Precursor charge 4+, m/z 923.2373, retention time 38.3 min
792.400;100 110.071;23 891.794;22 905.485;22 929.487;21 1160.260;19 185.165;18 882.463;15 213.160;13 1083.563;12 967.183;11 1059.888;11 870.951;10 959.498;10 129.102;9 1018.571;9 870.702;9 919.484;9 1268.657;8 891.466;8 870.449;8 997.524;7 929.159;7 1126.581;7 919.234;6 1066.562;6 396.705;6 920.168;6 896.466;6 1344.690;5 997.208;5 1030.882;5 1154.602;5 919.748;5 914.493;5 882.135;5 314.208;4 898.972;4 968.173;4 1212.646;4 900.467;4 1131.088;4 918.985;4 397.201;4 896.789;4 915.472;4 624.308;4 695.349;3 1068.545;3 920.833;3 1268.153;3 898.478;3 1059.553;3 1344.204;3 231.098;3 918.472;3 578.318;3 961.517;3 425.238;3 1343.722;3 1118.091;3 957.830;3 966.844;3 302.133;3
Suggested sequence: VLTEASTLGKTDTLEGFKENVIMGHLIPAGTGFSR (prob. 90%)
Mods: none
Elemental formula: C163H265N43O52S
Source protein: DNA-directed RNA polymerase subunit beta' (rpoC, B2UQY1)
Location: 1322-1356
Assignments: 110.071 -> imm. H | 185.165 -> a2 | 213.160 -> b2 | 231.098 -> TE internal | 302.133 -> TEA internal | 314.208 -> b3 | 396.705 -> y8++ | 425.238 -> b4-H2O | 578.318 -> y11++ | 624.308 -> y6 | 695.349 -> y7 | 792.400 -> y8 | 882.463 -> b17++ | 891.466 -> b25+++ | 891.794 -> b25+++ M+1 | 905.485 -> y9 | 918.985 -> precursor-NH3++++ | 919.234 -> precursor-NH3++++ M+1 | 919.484 -> precursor-NH3++++ M+2 | 929.159 -> b26+++ | 929.487 -> b26+++ M+1 | 966.844 -> b27+++ | 1018.571 -> y10 | 1059.553 -> y30+++ | 1059.888 -> y30+++ M+1 | 1212.646 -> y12 | 1268.153 -> b24++ | 1268.657 -> b24++ M+1

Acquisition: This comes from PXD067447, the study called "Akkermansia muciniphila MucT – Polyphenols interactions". The sample material stems from Akkermansia muciniphila ATCC BAA-835. Sample details: strain: MucT (ATCC BAA-835); material: cells; medium: basal medium; treatment: vehicle control; time: 12 h. The proteins underwent trypsin digestion. Note that the data were acquired on Orbitrap Exploris 480 with HCD fragmentation.